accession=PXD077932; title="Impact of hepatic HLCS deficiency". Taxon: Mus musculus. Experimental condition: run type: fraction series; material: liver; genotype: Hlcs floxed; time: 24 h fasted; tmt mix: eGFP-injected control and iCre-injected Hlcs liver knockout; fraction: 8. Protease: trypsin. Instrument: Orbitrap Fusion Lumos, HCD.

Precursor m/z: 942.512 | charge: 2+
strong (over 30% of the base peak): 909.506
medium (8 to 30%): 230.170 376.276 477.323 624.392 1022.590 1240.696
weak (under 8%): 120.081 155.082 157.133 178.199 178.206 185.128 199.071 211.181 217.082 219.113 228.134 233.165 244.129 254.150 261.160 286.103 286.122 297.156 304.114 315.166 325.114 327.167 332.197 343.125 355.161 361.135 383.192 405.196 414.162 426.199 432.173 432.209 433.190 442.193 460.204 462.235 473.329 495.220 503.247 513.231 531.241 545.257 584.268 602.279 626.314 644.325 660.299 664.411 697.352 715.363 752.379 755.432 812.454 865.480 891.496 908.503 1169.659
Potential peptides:
1. AISESGVAFIPGMFTK(+229.16) [99%]
Mods: a TMT 6/10/11-plex tag on K16 | Elemental formula: C84[13C]4H139N18[15N]O24S | Theoretical neutral mass: 1883.0066 Da | Intensity explained: 79% | Backbone bonds with an ion: 11 of 15 | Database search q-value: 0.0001 | Protein: Carboxylesterase 1F (Ces1f, Q91WU0) | Location: 243-258 | Observed mass: 1883.009 Da
Fragment annotation: y6 (909.51); y1 (376.28); cleaved tag (230.17); y2 (477.32); y3 (624.39); y7 (1022.59); y9 (1240.70); y5 (812.45); y8 (1169.66); y6-H2O (891.50); y4 (755.43); SE internal (217.08); a2 (157.13); SGVA internal (315.17); Imm-F (120.08); SES internal (304.11); PGM internal (286.12); SGV internal (244.13); b2 (185.13); AF internal (219.11); AFI internal (332.20); b3-H2O (254.15); SES-H2O internal (286.10); FI internal (261.16); SESG internal (361.14); PG internal (155.08); GVA internal (228.13); SE-H2O internal (199.07); FI-CO internal (233.17); b7-H2O (626.31); b8-H2O (697.35); b7 (644.33); PGMF internal (433.19); b8 (715.36); b6 (545.26); b4-H2O (383.19)